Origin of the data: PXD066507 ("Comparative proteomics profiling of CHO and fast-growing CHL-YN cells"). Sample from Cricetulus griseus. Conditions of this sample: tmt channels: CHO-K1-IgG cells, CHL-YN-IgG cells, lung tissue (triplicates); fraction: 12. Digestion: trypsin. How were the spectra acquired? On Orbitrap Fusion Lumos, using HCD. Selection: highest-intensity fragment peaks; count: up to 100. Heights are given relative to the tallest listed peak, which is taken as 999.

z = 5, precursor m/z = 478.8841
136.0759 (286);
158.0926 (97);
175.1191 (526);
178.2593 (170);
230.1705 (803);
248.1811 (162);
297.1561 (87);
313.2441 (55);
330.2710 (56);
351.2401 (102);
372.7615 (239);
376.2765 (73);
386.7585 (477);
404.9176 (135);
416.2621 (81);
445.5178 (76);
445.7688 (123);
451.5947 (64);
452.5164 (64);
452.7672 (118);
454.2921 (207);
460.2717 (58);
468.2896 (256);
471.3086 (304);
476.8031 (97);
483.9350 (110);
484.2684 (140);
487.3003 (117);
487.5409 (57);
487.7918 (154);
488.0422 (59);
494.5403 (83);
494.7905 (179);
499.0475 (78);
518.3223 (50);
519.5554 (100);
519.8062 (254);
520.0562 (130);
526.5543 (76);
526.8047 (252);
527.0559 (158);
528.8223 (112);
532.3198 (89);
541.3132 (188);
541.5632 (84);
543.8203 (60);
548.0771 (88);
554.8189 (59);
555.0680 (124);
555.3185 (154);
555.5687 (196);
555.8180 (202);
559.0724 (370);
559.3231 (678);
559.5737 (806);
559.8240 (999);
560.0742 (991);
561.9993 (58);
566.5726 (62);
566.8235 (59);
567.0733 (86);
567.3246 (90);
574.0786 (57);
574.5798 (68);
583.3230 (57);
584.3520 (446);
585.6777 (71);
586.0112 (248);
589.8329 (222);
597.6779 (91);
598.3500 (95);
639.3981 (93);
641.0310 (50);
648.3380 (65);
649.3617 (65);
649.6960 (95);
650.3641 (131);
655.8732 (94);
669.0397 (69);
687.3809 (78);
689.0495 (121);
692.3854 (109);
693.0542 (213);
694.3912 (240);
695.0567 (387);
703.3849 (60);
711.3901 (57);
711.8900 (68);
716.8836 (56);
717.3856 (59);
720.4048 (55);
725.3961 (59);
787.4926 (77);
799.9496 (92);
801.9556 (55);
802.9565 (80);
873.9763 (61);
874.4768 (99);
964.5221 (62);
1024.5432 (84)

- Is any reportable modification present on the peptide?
  Yes, the peptide has a TMT 6/10/11-plex tag on the N-terminus, a TMT 6/10/11-plex tag on K2 and a TMT 6/10/11-plex tag on K10.

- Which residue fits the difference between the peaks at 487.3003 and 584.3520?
  Observed difference: 97.0517. Matching residue: proline (P). Residue mass: 97.0528.

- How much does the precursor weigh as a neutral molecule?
  2389.384 Da; that is (m/z − 1.00728) times 5.

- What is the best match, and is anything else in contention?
  (+229.16)-GK(+229.16)GAYQDRDK(+229.16)PAQIR (confidence 99%)

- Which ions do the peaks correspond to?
  136.0759 [Y immonium], 158.0926 [y1-NH3], 175.1191 [y1], 230.1705 [intact tag], 297.1561 [int. PAQ], 351.2401 [b3++], 386.7585 [b4++], 404.9176 [y8+++], 416.2621 [y3], 468.2896 [b5++], 471.3086 [y6++], 483.9350 [b9+++], 484.2684 [b9+++ isotope], 487.3003 [y4], 528.8223 [y7++], 532.3198 [b6++], 567.3246 [y5-NH3], 584.3520 [y5], 589.8329 [b7++], 598.3500 [p++++], 655.8732 [y9-NH3++], 716.8836 [b9-NH3++], 717.3856 [b9-NH3++ isotope], 725.3961 [b9++], 873.9763 [y13++], 874.4768 [y13++ isotope]

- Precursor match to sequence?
  Error +1.8 ppm vs. calculated m/z 478.8832.